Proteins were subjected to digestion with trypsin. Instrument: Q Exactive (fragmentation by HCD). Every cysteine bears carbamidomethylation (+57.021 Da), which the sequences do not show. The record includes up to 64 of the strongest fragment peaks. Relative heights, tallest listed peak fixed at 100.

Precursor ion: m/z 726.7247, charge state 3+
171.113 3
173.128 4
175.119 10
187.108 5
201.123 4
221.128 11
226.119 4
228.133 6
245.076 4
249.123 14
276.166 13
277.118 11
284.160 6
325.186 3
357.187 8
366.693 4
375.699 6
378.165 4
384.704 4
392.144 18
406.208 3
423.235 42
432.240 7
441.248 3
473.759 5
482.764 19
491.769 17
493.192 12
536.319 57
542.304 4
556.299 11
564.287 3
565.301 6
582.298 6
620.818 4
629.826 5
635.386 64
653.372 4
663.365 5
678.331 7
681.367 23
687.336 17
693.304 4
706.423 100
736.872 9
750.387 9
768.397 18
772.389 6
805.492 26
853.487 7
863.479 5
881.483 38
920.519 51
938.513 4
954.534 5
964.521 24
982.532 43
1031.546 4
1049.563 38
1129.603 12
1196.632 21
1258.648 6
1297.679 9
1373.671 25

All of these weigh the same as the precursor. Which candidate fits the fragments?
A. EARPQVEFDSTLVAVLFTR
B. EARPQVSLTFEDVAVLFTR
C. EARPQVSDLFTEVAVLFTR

Result: B, EARPQVSLTFEDVAVLFTR. Count the b and y ions that match: 14 for A, 28 for B and 16 for C.

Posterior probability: 0.99
Labelled peaks: internal-VA = 171.113 | internal-SL-CO = 173.128 | y_1 = 175.119 | internal-VS = 187.108 | internal-SL = 201.123 | internal-TF-CO = 221.128 | internal-PQ = 226.119 | internal-QV = 228.133 | internal-ED = 245.076 | internal-TF = 249.123 | y_2 = 276.166 | internal-FE = 277.118 | internal-PQV = 325.186 | b_3 = 357.187 | b_7-H2O 2+ = 375.699 | internal-TFE = 378.165 | b_7 2+ = 384.704 | internal-FED = 392.144 | y_3-NH3 = 406.208 | y_3 = 423.235 | b_8-H2O 2+ = 432.240 | b_8 2+ = 441.248 | b_9-H2O 2+ = 482.764 | b_9 2+ = 491.769 | internal-TFED = 493.192 | y_4 = 536.319 | b_10-H2O 2+ = 556.299 | b_5-H2O = 564.287 | b_10 2+ = 565.301 | b_5 = 582.298 | b_11-H2O 2+ = 620.818 | b_11 2+ = 629.826 | y_5 = 635.386 | a_6 = 653.372 | b_12-H2O 2+ = 678.331 | b_6 = 681.367 | b_12 2+ = 687.336 | y_6 = 706.423 | b_13 2+ = 736.872 | b_7-H2O = 750.387 | b_7 = 768.397 | b_14 2+ = 772.389 | y_7 = 805.492 | a_8 = 853.487 | b_8-H2O = 863.479 | b_8 = 881.483 | y_8 = 920.519 | a_9 = 954.534 | b_9-H2O = 964.521 | b_9 = 982.532 | y_9-H2O = 1031.546 | y_9 = 1049.563 | b_10 = 1129.603 | y_10 = 1196.632 | b_11 = 1258.648 | y_11 = 1297.679 | b_12 = 1373.671